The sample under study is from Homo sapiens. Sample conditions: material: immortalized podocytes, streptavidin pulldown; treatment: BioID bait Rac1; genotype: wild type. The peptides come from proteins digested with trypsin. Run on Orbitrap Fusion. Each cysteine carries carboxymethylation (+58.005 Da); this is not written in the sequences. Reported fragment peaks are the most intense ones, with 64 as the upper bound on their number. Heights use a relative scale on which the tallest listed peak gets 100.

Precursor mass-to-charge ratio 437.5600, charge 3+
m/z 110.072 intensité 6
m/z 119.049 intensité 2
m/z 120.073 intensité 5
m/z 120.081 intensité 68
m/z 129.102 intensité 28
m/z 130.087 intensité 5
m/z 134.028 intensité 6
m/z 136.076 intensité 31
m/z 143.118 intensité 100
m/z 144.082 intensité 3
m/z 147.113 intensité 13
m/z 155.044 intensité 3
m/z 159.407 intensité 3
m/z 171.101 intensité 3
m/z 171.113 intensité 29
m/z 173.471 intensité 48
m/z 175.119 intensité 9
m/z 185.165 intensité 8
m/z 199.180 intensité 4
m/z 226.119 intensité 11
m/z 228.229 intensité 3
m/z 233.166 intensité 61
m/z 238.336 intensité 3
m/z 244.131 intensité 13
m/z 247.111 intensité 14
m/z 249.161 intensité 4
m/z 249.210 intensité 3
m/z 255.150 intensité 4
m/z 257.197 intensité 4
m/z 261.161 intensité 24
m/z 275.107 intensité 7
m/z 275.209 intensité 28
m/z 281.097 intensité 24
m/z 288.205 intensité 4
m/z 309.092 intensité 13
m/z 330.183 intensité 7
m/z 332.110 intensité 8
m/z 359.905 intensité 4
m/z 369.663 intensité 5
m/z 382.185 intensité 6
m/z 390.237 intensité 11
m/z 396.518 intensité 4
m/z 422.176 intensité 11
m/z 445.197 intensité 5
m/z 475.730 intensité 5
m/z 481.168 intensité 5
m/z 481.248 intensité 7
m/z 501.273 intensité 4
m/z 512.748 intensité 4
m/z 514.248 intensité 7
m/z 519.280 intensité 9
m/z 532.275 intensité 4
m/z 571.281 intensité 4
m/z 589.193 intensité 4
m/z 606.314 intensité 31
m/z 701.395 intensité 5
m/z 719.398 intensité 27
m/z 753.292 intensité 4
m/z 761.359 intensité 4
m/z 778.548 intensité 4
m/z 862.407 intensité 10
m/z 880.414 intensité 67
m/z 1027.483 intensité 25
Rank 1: AVLFCLSEDKK [0.99]
Formula: C58H95N13O19S; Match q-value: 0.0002; Precursor neutral mass: 1309.658 Da; Stretches of unproven order: A1-V2
Peak identities:
120.081 F immonium
129.102 y1-H2O
130.087 y1-NH3
143.118 a2
147.113 y1
171.113 b2
233.166 int(LF-CO)
244.131 int(DK)
247.111 int(CL-CO)
257.197 y2-H2O
261.161 int(LF)
275.107 int(CL)
275.209 y2
281.097 int(FC-CO)
309.092 int(FC)
332.110 int(SED)
390.237 y3
422.176 int(LFC)
445.197 int(LSED)
501.273 y4-H2O
514.248 y8 2+
519.280 y4
606.314 y5
719.398 y6
862.407 y7-H2O
880.414 y7
1027.483 y8